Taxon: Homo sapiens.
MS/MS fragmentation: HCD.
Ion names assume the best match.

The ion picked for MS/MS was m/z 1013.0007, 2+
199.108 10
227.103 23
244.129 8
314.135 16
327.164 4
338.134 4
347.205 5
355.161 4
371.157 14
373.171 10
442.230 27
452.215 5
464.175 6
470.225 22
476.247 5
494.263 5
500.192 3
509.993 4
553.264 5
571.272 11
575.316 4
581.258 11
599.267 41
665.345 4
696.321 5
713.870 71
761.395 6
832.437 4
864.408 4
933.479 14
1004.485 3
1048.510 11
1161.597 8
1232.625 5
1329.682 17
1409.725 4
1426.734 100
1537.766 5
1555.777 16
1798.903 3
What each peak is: a(2) = 199.108 | b(2) = 227.103 | int SGV = 244.129 | b(3) = 314.135 | y(3) = 347.205 | b(4) = 371.157 | int ESGV = 373.171 | a(5) = 442.230 | b(5)-18 = 452.215 | b(5) = 470.225 | y(4) = 476.247 | int PPALD = 494.263 | a(6) = 571.272 | y(5) = 575.316 | b(6)-18 = 581.258 | b(6) = 599.267 | y(12)^2 = 665.345 | b(7) = 696.321 | y(13)^2 = 713.870 | y(6) = 761.395 | y(7) = 832.437 | b(9) = 864.408 | y(8) = 933.479 | p-17^2 = 1004.485 | y(9) = 1048.510 | y(10) = 1161.597 | y(11) = 1232.625 | y(12) = 1329.682 | y(13) = 1426.734 | y(14)-18 = 1537.766 | y(14) = 1555.777 | y(17) = 1798.903
Plausible peptides:
1. PESGVEPPALDTAWVEATR: 0.99
PTMs: none | Chemical formula: C89H137N23O31 | Calculated monoisotopic mass: 2023.9851 Da | Mass error: +0.9 ppm | Matched intensity: 94% | Bonds covered: 15 of 18 | Protein: COP9 signalosome complex subunit 1 (GPS1, Q13098) | Residues: 117-135 | Residues whose order the peaks leave open: P1-E2, A17-R19